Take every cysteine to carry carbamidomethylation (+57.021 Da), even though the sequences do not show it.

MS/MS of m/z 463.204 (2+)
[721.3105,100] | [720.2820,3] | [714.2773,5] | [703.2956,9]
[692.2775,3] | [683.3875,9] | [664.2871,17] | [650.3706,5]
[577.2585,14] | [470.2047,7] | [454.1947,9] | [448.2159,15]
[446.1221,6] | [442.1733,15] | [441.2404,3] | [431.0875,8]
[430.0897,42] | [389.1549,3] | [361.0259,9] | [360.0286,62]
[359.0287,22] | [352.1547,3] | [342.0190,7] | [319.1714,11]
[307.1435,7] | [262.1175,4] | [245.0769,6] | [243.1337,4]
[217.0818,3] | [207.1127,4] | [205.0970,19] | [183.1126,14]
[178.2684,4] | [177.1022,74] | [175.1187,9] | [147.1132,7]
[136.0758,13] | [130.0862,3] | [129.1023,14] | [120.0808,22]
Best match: GFGSEEGSR (confidence 0.99)
Modifications: none
Bonds covered: 6 of 8
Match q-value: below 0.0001
Measured neutral mass: 924.393 Da
Peak annotations:
| m/z | ion |
|---|---|
| 175.1187 | y1 |
| 319.1714 | y3 |
| 448.2159 | y4 |
| 577.2585 | y5 |
| 664.2871 | y6 |
| 721.3105 | y7 |
| 205.0970 | b2 |
| 262.1175 | b3 |
| 703.2956 | y7-H2O |
| 352.1547 | y7-H2O²⁺ |
| 177.1022 | a2 |
| 454.1947 | precursor-H2O²⁺ |
| 217.0818 | int SE |
| 120.0808 | imm. F |

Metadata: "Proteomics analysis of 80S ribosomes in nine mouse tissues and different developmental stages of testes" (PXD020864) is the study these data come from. The biological material was derived from Mus musculus. Sample details: material: liver; time: adult; extract: 80S ribosome (monosome) proteins. The proteins had been digested by trypsin. Setup: Orbitrap Fusion Lumos, HCD.